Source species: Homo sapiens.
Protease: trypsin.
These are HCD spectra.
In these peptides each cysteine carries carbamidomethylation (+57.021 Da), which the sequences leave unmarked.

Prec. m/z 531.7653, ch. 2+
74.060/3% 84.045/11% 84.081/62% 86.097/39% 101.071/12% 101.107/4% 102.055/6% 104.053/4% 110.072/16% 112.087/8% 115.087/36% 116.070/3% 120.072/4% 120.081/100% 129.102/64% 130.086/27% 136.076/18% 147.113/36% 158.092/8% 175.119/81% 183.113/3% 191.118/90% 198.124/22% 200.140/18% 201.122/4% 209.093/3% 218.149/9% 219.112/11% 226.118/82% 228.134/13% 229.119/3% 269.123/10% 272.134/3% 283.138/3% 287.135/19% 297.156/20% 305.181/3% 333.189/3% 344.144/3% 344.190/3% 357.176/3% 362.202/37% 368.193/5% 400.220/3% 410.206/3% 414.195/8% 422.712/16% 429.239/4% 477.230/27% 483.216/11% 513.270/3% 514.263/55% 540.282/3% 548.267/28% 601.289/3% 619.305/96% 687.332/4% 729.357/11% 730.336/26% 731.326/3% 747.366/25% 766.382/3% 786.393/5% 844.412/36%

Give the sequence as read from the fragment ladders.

The uncharged mass of the precursor at m/z 531.7653 (2+) is 1061.516 Da.

We read the y series from the C-terminus, starting from water plus a proton (19.018):
y1 147.113: +128.095 = K
y2 218.149: +71.036 = A
y3 305.181: +87.032 = S
y4 362.202: +57.021 = G
y5 477.230: +115.028 = perhaps D
y6 548.267: +71.037 = A
y7 619.305: +71.038 = A
y8 747.366: +128.061 = Q
y9 844.412: +97.046 = P
Interval from the last y ion to the full peptide (MH+): 218.11 = a gap (could be A + F, in either order)

What the steps support is (218.11 Da)PQAA(115.028 Da)GSAK; they leave the rest open.

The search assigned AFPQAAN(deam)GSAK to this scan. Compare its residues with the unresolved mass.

218.11 Da is AF, whose residues add up to 218.106.
115.028 Da is N(deam), whose residues add up to 115.027.
Its calculated mass is 1061.514 Da, and the precursor gives 1061.516.

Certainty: 0.99
Annotation:
* 147.113 = y1
* 218.149 = y2
* 305.181 = y3
* 362.202 = y4
* 477.230 = y5
* 548.267 = y6
* 619.305 = y7
* 747.366 = y8
* 844.412 = y9
* 422.712 = y9(2+)
* 219.112 = b2
* 129.102 = y1-H2O
* 130.086 = y1-NH3
* 200.140 = y2-H2O
* 201.122 = y2-NH3
* 344.190 = y4-H2O
* 601.289 = y7-H2O
* 729.357 = y8-H2O
* 730.336 = y8-NH3
* 414.195 = y9-NH3(2+)
* 191.118 = a2
* 198.124 = int. PQ-CO
* 226.118 = int. PQ
* 297.156 = int. PQA
* 368.193 = int. PQAA
* 483.216 = int. PQAAN(deam)
* 84.045 = imm Q-NH3
* 84.081 = imm K-NH3
* 101.071 = imm Q
* 101.107 = imm K
* 120.081 = imm F